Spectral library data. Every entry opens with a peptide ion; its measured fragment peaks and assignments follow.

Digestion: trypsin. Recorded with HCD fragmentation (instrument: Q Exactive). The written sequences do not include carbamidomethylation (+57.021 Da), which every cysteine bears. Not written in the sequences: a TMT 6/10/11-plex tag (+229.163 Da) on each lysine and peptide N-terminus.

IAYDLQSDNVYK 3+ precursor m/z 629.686
101.072	14	imm. Q
110.073	5	?
120.082	14	?
136.077	15	imm. Y
173.152	4	?
175.121	18	?
181.063	4	?
186.126	4	?
200.095	3	?
201.125	4	?
203.068	6	SD internal
215.141	26	?
230.079	4	DN internal
230.173	51	tag ion
232.143	3	?
242.152	8	LQ internal
248.183	8	?
263.194	6	?
273.215	4	?
294.220	3	?
301.210	4	?
315.263	7	a1
317.112	5	SDN internal
343.258	20	b1
376.279	47	y1
386.299	3	a2
414.295	26	b2
442.326	5	?
444.253	4	?
452.271	6	?
457.263	6	?
466.268	7	?
486.798	3	?
494.321	6	?
508.812	9	?
522.810	6	?
538.339	4	?
539.344	67	y2
549.366	3	a3
577.360	18	b3
616.309	6	?
627.405	4	?
638.415	5	y3
648.400	3	?
691.381	4	?
692.388	100	b4
699.468	5	?
716.466	5	?
752.454	5	y4
805.472	22	b5
822.497	3	?
830.483	3	?
931.526	6	?
933.527	7	b6
937.489	4	y6-NH3
954.516	6	y6
1016.620	13	?
1044.612	5	?
1100.652	6	?
1103.666	4	?
1135.592	4	b8
1449.997	3	?
1568.226	3	?
1611.362	3	?
Reliability: almost certain

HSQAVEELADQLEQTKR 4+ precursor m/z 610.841
101.072	19	imm. Q
102.056	13	imm. E
110.073	7	imm. H
120.082	12	?
143.119	8	?
171.078	10	?
175.121	15	y1
184.120	7	b1^2
215.141	8	?
227.145	16	?
229.121	7	VE internal
230.172	40	tag ion
231.100	7	EE-CO internal
236.150	27	?
241.084	6	EE-H2O internal
244.096	7	DQ internal
259.095	16	EE internal
268.663	15	?
277.669	33	?
282.661	51	b3-H2O^2
291.666	87	b3^2
313.188	8	?
327.185	100	b4^2
354.169	6	?
362.722	17	?
367.233	32	b1
376.279	12	?
376.720	12	b5^2
381.249	12	y4^2
392.274	7	?
433.301	15	?
436.255	11	b2-H2O
441.242	14	b6^2
445.770	8	y5^2
454.265	21	b2
502.314	9	y6^2
505.765	7	b7^2
520.335	20	?
548.330	9	?
557.338	10	y7-H2O^2
557.832	16	y7-NH3^2
564.316	7	b3-H2O
566.343	43	y7^2
573.288	6	?
582.326	37	b3
623.857	32	y8^2
644.327	18	?
653.363	59	b4
659.376	55	y9^2
673.319	6	?
702.405	10	?
715.919	36	y10^2
744.461	6	y4-NH3
752.433	14	b5
771.435	7	y11-H2O^2
780.440	21	y11^2
835.958	11	y12-H2O^2
837.529	8	?
839.026	8	?
844.962	33	y12^2
873.507	7	y5-NH3
881.478	9	b6
890.537	8	y5
901.433	9	?
Reliability: almost certain